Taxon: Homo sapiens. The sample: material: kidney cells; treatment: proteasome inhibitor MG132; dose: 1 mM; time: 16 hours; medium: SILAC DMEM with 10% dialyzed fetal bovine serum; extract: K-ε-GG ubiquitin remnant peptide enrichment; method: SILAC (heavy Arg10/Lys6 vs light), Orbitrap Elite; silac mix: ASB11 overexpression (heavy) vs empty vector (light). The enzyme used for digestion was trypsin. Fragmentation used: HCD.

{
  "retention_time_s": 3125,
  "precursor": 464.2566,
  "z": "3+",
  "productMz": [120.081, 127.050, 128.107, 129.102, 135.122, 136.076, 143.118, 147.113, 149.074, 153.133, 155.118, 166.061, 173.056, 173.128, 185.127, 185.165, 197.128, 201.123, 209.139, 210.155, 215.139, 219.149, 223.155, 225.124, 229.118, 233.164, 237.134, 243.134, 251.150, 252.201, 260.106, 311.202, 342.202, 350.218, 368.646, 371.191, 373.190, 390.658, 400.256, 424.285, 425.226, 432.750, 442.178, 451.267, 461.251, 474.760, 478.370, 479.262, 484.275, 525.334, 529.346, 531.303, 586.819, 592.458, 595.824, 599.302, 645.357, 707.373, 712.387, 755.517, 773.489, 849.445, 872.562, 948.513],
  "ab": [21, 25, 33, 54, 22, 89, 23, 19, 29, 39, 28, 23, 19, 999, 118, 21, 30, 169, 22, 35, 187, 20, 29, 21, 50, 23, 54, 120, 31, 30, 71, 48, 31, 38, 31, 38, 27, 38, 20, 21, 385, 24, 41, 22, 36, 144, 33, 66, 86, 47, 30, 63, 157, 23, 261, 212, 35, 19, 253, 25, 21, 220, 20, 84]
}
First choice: TVEIVHIDIADR[+10.0083]
Chance of being right: 99%
Competing matches: none
PTMs: a heavy SILAC label on R12
Precursor mass error: -0.8 ppm
Intensity explained: 77%
Bonds covered: 10 of 11
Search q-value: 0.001
Source protein: Phosphatidylinositol transfer protein beta isoform (PITPNB, P48739)
Observed mass: 1389.748 Da
Annotated peaks: 173.128 [a2], 425.226 [y7(2+)], 595.824 [y10(2+)], 712.387 [y6], 849.445 [y7], 599.302 [y5], 215.139 [int(EI-28)], 201.123 [b2], 586.819 [y10-18(2+)], 474.760 [y8(2+)], 243.134 [int(EI)], 185.127 [y1], 484.275 [y4], 948.513 [y8], 479.262 [int(EIVH)], 531.303 [y9(2+)], 237.134 [int(VH)], 229.118 [int(VE)], 350.218 [int(IVH)], 371.191 [y3], 645.357 [y11(2+)], 251.150 [int(HI)], 342.202 [int(VEI)], 223.155 [int(HI-28)], 209.139 [int(VH-28)], 225.124 [int(EI-18)]